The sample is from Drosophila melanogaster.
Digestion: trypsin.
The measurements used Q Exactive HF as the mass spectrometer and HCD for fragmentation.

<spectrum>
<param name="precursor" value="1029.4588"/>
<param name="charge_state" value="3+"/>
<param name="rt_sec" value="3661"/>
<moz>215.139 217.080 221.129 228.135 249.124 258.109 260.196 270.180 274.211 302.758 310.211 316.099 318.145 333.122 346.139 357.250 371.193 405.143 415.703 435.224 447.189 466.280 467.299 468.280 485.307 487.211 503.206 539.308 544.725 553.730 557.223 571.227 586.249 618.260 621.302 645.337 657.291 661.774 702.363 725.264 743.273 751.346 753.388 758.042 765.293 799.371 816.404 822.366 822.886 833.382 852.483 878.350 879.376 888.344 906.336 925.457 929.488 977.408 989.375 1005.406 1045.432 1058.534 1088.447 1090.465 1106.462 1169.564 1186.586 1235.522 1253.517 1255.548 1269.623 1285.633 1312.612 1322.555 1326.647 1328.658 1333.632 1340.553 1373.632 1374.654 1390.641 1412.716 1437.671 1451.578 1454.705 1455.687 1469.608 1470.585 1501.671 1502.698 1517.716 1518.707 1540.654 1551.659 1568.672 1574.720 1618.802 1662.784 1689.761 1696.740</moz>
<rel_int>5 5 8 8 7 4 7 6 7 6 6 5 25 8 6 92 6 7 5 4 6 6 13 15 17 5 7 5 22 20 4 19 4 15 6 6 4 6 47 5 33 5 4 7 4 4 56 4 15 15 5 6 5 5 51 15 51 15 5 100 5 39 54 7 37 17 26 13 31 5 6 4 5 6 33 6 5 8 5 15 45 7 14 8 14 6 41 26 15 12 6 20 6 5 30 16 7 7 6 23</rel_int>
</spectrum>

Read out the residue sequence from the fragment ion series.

Precursor m/z = 1029.4588, charge = 3+, neutral mass = 3085.355 Da.

y ions: C-terminus first, starting mass water plus a proton (19.018):
y2 260.196: +241.178 = perhaps K + L/I (order unknown)
y3 357.250: +97.054 = P
y4 485.307: +128.057 = Q
y5 645.337: +160.030 = C(+57.02)
y6 702.363: +57.026 = G
y7 816.404: +114.041 = N
y8 929.488: +113.084 = L/I
y9 1058.534: +129.046 = E
y10 1186.586: +128.052 = Q
y11 1333.632: +147.046 = M(+15.99)
y12 1390.641: +57.009 = G
y13 1518.707: +128.066 = Q
What remains between the final y ion and the whole peptide (MH+)? 1567.65 = residues not identified by this step

b ions read from the N-terminal end; the starting point is a proton (1.007):
b? 571.227: +570.220 = residues not identified by this step
b? 743.273: +172.046 = perhaps D + G (order unknown)
b? 906.336: +163.063 = Y
b? 1005.406: +99.070 = V
b? 1106.462: +101.056 = T
b? 1253.517: +147.055 = F
b? 1340.553: +87.036 = S
b? 1469.608: +129.055 = E
b? 1568.672: +99.064 = V
b? 1696.740: +128.068 = Q

Reading, N- to C-terminus: [570.220][172.046]YVTFSEVQGM[Oxidation]QELNGC[Carbamidomethyl]QP[241.178] (unresolved stretches are given as masses). Read L as L or I.

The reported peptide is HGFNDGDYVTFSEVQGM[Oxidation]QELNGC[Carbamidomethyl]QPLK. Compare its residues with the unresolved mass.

The gap of 570.220 is HGFND, calculated 570.219.
The gap of 172.046 is GD, calculated 172.048.
The gap of 241.178 is LK, calculated 241.179.
The whole peptide comes to 3085.355 Da, against 3085.355 measured.

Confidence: secure
Ions assigned:
int SE	217.080
int TF-CO	221.129
int VQ	228.135
int TF	249.124
int QE	258.109
y2	260.196
int QGM[Oxidation]	333.122
y3	357.250
int QEL	371.193
int M[Oxidation]QE	405.143
int VTFS	435.224
y4-H2O	467.299
y4-NH3	468.280
y4	485.307
b9²⁺	503.206
b10-H2O²⁺	544.725
b10²⁺	553.730
b5	571.227
b11-H2O²⁺	618.260
y5	645.337
b12-H2O²⁺	661.774
y6	702.363
b7-H2O	725.264
b7	743.273
y13-NH3²⁺	751.346
y7-NH3	799.371
y7	816.404
b8	906.336
y8	929.488
a9	977.408
b9	1005.406
y9	1058.534
b10-H2O	1088.447
b10	1106.462
y10-NH3	1169.564
y10	1186.586
b11-H2O	1235.522
b11	1253.517
y11-CH4SO	1269.623
b12-H2O	1322.555
y12-CH4SO	1326.647
y11	1333.632
b12	1340.553
y12-NH3	1373.632
y12	1390.641
b13-H2O	1451.578
y13-CH4SO	1454.705
b13	1469.608
y13-NH3	1501.671
y13	1518.707
b14-NH3	1551.659
b14	1568.672
b15	1696.740